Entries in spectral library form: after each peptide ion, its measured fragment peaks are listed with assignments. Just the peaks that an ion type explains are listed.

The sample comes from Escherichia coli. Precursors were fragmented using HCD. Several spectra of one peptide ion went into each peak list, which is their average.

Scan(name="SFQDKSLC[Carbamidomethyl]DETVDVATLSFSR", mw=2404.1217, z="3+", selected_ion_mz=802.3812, ms2=[(101.07, 16, "imm Q"), (120.08, 19, "imm F"), (175.12, 14, "y1"), (207.11, 41, "a2"), (235.11, 18, "b2"), (262.15, 9, "y2"), (298.14, 17, "internal-TVD-H2O"), (316.15, 14, "internal-TVD"), (409.22, 20, "y3"), (496.25, 46, "y4"), (541.23, 19, "b9^2"), (605.76, 9, "b10^2"), (606.29, 11, "b5"), (609.33, 30, "y5"), (647.27, 26, "b11-H2O^2"), (656.28, 12, "b11^2"), (710.38, 67, "y6"), (763.32, 10, "b13^2"), (763.83, 12, "b13^2+i"), (781.42, 100, "y7"), (806.41, 16, "b7"), (880.49, 32, "y8"), (966.43, 14, "b8"), (977.50, 16, "y9-H2O"), (995.52, 84, "y9"), (1081.47, 10, "b9"), (1094.58, 23, "y10"), (1293.54, 13, "b11-H2O"), (1311.56, 9, "b11")])
Chance of being right: 99%

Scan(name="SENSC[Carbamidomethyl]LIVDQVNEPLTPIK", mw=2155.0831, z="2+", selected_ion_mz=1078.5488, ms2=[(130.09, 11, "y1-NH3"), (133.04, 7, "imm C(cam)"), (147.11, 16, "y1"), (189.09, 9, "a2"), (202.08, 13, "internal-NS"), (217.08, 21, "b2"), (248.07, 9, "internal-SC[Carbamidomethyl]"), (260.20, 8, "y2"), (274.12, 11, "internal-C[Carbamidomethyl]L"), (313.11, 10, "b3-H2O"), (331.13, 16, "b3"), (357.25, 100, "y3"), (361.15, 17, "internal-SC[Carbamidomethyl]L"), (362.11, 13, "internal-NSC[Carbamidomethyl]"), (387.21, 12, "internal-C[Carbamidomethyl]LI"), (400.15, 15, "b4-H2O"), (418.16, 20, "b4"), (458.30, 30, "y4"), (474.24, 7, "internal-SC[Carbamidomethyl]LI"), (475.20, 10, "internal-NSC[Carbamidomethyl]L"), (560.18, 15, "b5-H2O"), (578.19, 10, "b5"), (668.44, 93, "y6"), (673.26, 23, "b6-H2O"), (674.25, 20, "b6-NH3"), (691.27, 21, "b6"), (786.34, 10, "b7-H2O"), (787.33, 15, "b7-NH3"), (797.48, 11, "y7"), (804.36, 12, "b7"), (911.52, 42, "y8"), (1010.58, 24, "y9"), (1121.62, 11, "y10-NH3"), (1138.64, 26, "y10"), (1253.68, 74, "y11"), (1352.74, 88, "y12"), (1465.83, 38, "y13"), (1578.91, 14, "y14")])
Chance of being right: 99%